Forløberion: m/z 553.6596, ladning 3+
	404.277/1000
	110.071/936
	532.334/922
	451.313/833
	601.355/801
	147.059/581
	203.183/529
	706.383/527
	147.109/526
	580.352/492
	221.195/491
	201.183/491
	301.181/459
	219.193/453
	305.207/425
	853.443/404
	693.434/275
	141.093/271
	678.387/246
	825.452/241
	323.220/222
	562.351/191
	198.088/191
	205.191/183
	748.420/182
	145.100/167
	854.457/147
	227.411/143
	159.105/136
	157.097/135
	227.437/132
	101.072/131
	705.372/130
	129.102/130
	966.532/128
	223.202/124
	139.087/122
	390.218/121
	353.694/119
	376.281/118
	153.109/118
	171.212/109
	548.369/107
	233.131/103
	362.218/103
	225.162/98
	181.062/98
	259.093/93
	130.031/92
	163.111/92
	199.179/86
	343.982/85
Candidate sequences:
1) [iTRAQ8plex]-VQC[Propionamide]FLLEK[iTRAQ8plex] [probable, 90%]
Modifications: an iTRAQ 8-plex tag on the N-terminus, propionamide on C3 and an iTRAQ 8-plex tag on K8
Chemical formula: C62[13C]14H127N17[15N]2O19S
Calculated mass: 1657.9687 Da
Error: -7.0 ppm
Bonds covered: 7 of 7
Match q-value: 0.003
Precursor neutral mass: 1657.957 Da
Residues the ladder does not order: none
Peak annotations:
305.207	cleaved tag
376.281	a1
404.277	b1
451.313	y1
532.334	b2
562.351	y2-H2O
580.352	y2
678.387	a3
693.434	y3
706.383	b3
825.452	a4
853.443	b4
966.532	b5

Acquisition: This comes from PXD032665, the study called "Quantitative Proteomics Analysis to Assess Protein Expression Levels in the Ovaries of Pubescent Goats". Species sampled: Capra hircus. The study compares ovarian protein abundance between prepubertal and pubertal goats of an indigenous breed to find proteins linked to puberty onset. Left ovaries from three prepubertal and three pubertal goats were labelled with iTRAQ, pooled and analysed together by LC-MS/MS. Recorded for this sample: strain: Anhui white goat; material: ovary; itraq mix: prepubertal and pubertal ovaries. The sample was digested using trypsin. The experiment used Q Exactive HF as its mass spectrometer.